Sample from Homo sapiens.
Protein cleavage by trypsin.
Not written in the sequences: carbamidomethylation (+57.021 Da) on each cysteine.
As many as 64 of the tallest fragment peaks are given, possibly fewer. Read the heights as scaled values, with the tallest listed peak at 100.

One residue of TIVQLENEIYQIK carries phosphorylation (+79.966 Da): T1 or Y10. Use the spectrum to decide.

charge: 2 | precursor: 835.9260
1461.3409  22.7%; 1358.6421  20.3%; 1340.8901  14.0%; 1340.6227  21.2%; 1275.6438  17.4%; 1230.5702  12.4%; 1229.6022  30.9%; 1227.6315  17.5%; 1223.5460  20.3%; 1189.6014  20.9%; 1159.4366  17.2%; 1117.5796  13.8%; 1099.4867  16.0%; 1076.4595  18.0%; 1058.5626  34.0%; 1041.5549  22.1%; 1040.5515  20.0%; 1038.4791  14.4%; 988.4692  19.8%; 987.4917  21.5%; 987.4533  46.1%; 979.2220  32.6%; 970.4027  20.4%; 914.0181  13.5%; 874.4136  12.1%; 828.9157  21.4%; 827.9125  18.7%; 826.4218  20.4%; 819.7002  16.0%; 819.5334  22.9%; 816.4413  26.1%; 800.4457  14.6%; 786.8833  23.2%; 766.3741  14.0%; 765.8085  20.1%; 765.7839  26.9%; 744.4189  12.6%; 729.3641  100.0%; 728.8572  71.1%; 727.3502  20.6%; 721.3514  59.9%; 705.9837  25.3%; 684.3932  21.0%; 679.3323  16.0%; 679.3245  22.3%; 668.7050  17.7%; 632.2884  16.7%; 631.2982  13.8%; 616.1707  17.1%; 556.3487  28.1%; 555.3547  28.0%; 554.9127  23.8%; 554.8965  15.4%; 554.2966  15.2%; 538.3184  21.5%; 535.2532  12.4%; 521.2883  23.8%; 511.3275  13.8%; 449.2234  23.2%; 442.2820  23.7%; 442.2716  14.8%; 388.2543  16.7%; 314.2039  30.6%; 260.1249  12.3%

Placement on Y10 fits y11(2+) at 728.8572, y7 at 987.4533 and y9 at 1229.6022; placement on T1 does not. The site is Y10: TIVQLENEIY(+79.97)QIK.

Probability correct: 0.99
Assignments:
314.20 b3
388.25 y3
442.27 b4
538.32 b5-17
555.35 b5
679.32 y10(2+)
684.39 b6
727.35 y5-17
728.86 y11(2+)
729.36 y11(2+) 13C
987.45 y7
1040.55 b9
1041.55 b9 13C
1099.49 y8-17
1229.60 y9
1340.62 y10-17